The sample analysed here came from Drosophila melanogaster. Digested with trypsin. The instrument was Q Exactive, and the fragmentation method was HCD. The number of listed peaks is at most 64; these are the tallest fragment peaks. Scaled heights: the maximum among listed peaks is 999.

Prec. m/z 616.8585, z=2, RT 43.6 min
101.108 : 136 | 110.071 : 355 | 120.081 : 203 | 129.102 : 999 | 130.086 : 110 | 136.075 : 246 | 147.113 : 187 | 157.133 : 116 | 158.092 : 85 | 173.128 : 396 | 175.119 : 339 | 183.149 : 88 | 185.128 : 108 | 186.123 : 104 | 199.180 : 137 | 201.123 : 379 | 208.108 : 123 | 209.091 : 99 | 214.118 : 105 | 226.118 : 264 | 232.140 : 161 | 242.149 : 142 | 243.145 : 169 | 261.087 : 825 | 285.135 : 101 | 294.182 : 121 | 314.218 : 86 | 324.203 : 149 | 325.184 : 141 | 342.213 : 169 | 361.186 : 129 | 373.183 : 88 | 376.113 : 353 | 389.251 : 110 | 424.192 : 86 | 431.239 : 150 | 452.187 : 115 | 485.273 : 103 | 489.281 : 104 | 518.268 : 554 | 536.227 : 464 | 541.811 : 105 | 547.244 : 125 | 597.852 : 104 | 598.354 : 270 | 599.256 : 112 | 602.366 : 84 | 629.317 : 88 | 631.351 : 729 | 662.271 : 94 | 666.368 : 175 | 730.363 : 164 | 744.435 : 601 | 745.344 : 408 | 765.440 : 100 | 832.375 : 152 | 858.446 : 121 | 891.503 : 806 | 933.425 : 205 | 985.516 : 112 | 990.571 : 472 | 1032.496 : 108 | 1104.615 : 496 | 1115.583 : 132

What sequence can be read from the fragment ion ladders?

Precursor m/z = 616.8585, charge = 2+, neutral mass = 1231.702 Da.

y ladder, read from the C-terminal end, beginning with water plus a proton (19.018):
y1 175.119: +156.101 = R
y? 518.268: +343.149 = a stretch that the mass alone does not identify
y? 631.351: +113.083 = L/I
y? 744.435: +113.084 = L/I
y? 891.503: +147.068 = F
y? 990.571: +99.068 = V
y? 1104.615: +114.044 = N
Whole peptide (MH+) minus the last y ion: 128.09 = K

Stepping through the b ions from the N-terminus, beginning from a proton (1.007):
b2 243.145: +242.138 = tentatively E + L/I, or K + N, order unknown
b3 342.213: +99.068 = V
b4 489.281: +147.068 = F
b5 602.366: +113.085 = L/I

That gives KNVFLL<gap 343.149>R; these steps do not settle the rest. Leu and Ile weigh the same, so both are written L.

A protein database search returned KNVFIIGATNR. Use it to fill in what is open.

343.149 Da is GATN, whose residues add up to 343.149.
Whole peptide: calculated 1231.704 Da, measured 1231.702.

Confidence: 99%
Ions assigned: 101.108 = a1 | 120.081 = F immonium | 158.092 = y1-NH3 | 175.119 = y1 | 226.118 = b2-NH3 | 242.149 = internal-IGA | 243.145 = b2 | 314.218 = a3 | 324.203 = b3-H2O | 325.184 = b3-NH3 | 342.213 = b3 | 361.186 = internal-NVF | 373.183 = y3-NH3 | 489.281 = b4 | 518.268 = y5 | 602.366 = b5 | 631.351 = y6 | 744.435 = y7 | 891.503 = y8 | 990.571 = y9 | 1104.615 = y10